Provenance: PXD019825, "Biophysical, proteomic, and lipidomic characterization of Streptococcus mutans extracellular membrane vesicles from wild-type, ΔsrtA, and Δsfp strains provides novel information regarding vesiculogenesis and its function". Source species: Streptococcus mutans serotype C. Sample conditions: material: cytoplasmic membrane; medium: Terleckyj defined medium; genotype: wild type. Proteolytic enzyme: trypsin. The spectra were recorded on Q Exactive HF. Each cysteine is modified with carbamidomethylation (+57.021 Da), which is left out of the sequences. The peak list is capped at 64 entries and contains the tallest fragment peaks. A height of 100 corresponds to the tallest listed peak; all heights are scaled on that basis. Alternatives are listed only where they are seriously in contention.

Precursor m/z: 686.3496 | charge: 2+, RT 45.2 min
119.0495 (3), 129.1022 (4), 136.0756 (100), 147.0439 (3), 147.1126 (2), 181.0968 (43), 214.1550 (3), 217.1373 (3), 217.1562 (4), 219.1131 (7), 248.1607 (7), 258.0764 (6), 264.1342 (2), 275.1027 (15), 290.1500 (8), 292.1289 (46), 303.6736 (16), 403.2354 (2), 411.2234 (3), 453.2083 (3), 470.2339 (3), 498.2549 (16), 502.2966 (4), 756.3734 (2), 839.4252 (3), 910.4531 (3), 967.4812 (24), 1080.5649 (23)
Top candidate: YQIGANNISYTK - very strong, 99%
Calculated mass: 1370.6830 Da | Error: +1.2 ppm | Intensity explained: 69% | Bond coverage: 8 of 11 | Order not shown by the fragments: Y1-Q2, N6-I8
Ion assignments:
119.0495 3 unknown
129.1022 4 y1-H2O
136.0756 100 imm(Y)
147.0439 3 unknown
147.1126 2 y1
181.0968 43 unknown
214.1550 3 unknown
217.1373 3 unknown
217.1562 4 unknown
219.1131 7 unknown
248.1607 7 y2
258.0764 6 unknown
264.1342 2 a2
275.1027 15 b2-NH3
290.1500 8 unknown
292.1289 46 b2
303.6736 16 unknown
403.2354 2 unknown
411.2234 3 y3
453.2083 3 unknown
470.2339 3 unknown
498.2549 16 y4
502.2966 4 unknown
756.3734 2 unknown
839.4252 3 y7
910.4531 3 y8
967.4812 24 y9
1080.5649 23 y10